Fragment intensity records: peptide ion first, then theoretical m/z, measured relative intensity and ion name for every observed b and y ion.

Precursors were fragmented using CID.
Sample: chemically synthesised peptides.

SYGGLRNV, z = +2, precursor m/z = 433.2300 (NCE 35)
232.129 = 200 y2+
251.103 = 3501 b2+
308.124 = 500 b3+
365.146 = 400 b4+
374.690 = 1000 b7++
388.230 = 1000 y3+
389.714 = 400 y7++
478.230 = 400 b5+
501.314 = 400 y4+
558.336 = 700 y5+
615.357 = 9999 y6+
634.331 = 400 b6+
748.374 = 400 b7+

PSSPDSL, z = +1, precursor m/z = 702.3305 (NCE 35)
219.134 = 300 y2+
272.124 = 400 b3+
334.161 = 200 y3+
369.177 = 700 b4+
431.214 = 9999 y4+
484.204 = 4699 b5+
518.246 = 6401 y5+
571.236 = 1800 b6+
605.278 = 400 y6+

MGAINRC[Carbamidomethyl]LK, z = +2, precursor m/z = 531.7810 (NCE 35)
189.069 = 1200 b2+
260.197 = 5297 y2+
288.668 = 300 y4++
322.171 = 200 b6++
345.689 = 1800 y5++
373.190 = 700 b4+
402.186 = 3100 b7++
420.228 = 1700 y3+
437.750 = 5698 y7++
458.728 = 1500 b8++
466.261 = 7900 y8++
487.233 = 2300 b5+
576.329 = 1600 y4+
643.334 = 1700 b6+
690.372 = 7499 y5+
803.456 = 5497 y6+
874.493 = 1100 y7+
916.449 = 9999 b8+
931.514 = 2099 y8+

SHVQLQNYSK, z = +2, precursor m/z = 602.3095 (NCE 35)
225.098 = 4499 b2+
234.145 = 400 y2+
324.167 = 3501 b3+
347.188 = 100 b6++
397.208 = 600 y3+
452.225 = 1500 b4+
485.741 = 100 b8++
511.251 = 1400 y4+
529.257 = 200 b9++
558.793 = 1999 y9++
565.309 = 1600 b5+
639.310 = 1800 y5+
693.368 = 1200 b6+
752.394 = 3000 y6+
807.411 = 700 b7+
880.452 = 7201 y7+
970.474 = 1200 b8+
979.521 = 9999 y8+
1057.506 = 1000 b9+

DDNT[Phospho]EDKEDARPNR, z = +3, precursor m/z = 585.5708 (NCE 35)
231.061 = 100 b2+
307.180 = 9999 y5++
364.694 = 400 y6++
386.215 = 700 y3+
429.215 = 300 y7++
449.645 = 100 b7++
493.262 = 1200 y8++
514.166 = 1000 b8++
526.118 = 100 b4+
542.316 = 300 y4+
550.776 = 1000 y9++
571.680 = 600 b9++
615.297 = 800 y10++
685.249 = 100 b11++
705.804 = 200 y11++
762.826 = 100 y12++
770.188 = 200 b6+
790.797 = 200 b13++
1027.325 = 200 b8+
1142.352 = 1400 b9+